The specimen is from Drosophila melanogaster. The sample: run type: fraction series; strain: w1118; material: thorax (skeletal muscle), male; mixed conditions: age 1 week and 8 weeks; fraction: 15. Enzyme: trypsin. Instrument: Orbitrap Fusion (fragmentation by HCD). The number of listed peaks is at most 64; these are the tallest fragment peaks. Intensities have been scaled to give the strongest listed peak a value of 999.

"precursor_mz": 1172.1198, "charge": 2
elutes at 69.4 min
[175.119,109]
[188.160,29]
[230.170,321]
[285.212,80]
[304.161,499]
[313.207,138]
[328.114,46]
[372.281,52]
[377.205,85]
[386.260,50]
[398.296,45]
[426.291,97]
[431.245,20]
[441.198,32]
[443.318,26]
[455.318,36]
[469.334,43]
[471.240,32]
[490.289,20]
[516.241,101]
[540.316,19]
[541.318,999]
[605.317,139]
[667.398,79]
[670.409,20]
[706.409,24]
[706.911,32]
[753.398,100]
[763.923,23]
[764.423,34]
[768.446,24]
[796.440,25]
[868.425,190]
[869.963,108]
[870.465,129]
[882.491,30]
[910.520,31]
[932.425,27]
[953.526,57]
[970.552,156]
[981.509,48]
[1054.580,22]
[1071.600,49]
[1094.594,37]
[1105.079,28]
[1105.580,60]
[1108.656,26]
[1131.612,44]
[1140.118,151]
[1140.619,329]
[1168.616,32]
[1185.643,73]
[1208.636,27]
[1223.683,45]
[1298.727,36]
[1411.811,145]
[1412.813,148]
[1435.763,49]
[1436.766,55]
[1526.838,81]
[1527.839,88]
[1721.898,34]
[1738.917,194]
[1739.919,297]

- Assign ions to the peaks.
  m/z 175.12: y1
m/z 304.16: y2
m/z 516.24: y4
m/z 970.55: y6
m/z 1071.60: y7
m/z 1185.64: y8
m/z 1298.73: y9
m/z 1411.81: y10
m/z 706.41: y10^2
m/z 1526.84: y11
m/z 763.92: y11^2
m/z 1738.92: y13
m/z 869.96: y13^2
m/z 377.21: b1
m/z 490.29: b2
m/z 605.32: b3
m/z 932.43: b6
m/z 953.53: y6-17
m/z 1054.58: y7-17
m/z 1168.62: y8-17
m/z 1721.90: y13-17
m/z 426.29: b2-64
m/z 541.32: b3-64
m/z 753.40: b5-64
m/z 868.43: b6-64
m/z 981.51: b7-64
m/z 1094.59: b8-64
m/z 1208.64: b9-64
m/z 1140.12: precursor-64^2
m/z 328.11: int. DPD
m/z 441.20: int. LDPD
m/z 667.40: int. PK[TMT6plex]PD
m/z 670.41: int. NTPK[TMT6plex]
m/z 796.44: int. PK[TMT6plex]PDE
m/z 230.17: tag ion
m/z 706.91: y10^2+i
m/z 764.42: y11^2+i
m/z 870.47: y13^2+i
m/z 1140.62: precursor-64^2+i
m/z 1412.81: y10+i
m/z 1527.84: y11+i
m/z 1739.92: y13+i

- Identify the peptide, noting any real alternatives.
  [TMT6plex]-M[Oxidation]LDPDDLINTPK[TMT6plex]PDER (confidence 99%)

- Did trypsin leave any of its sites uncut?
  None present.

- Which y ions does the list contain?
  y1, y2, y4, y6, y7, y8, y9, y10, y11 and y13.